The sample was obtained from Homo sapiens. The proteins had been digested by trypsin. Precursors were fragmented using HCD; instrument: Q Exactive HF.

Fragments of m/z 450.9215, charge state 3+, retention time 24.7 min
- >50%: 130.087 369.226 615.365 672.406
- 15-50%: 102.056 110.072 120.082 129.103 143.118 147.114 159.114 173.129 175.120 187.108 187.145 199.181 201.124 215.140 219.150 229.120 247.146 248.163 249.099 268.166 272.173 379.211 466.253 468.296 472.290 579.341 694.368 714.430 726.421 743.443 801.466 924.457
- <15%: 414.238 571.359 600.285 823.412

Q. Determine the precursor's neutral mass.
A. By the relation M = (m/z − 1.00728) × 3, M is 1349.743 Da.

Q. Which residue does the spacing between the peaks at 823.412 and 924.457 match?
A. Taking the difference yields 101.045, in agreement with threonine (T), residue mass 101.048.

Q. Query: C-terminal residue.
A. Arginine, R.

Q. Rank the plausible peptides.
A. VTLITEN[Deamidated]LGHPR
Reliability: near certain, 99%
Runners-up: none found

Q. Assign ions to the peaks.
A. 102.06 (immonium E) | 110.07 (immonium H) | 173.13 (a2) | 175.12 (y1) | 201.12 (b2) | 272.17 (y2) | 466.25 (y4) | 579.34 (y5) | 694.37 (y6) | 823.41 (y7) | 924.46 (y8)

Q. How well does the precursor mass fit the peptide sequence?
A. The computed m/z is 450.9174; the error is therefore +9.1 ppm.

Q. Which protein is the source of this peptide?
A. Low-density lipoprotein receptor-related protein 2 (LRP2, P98164), residues 502 to 513.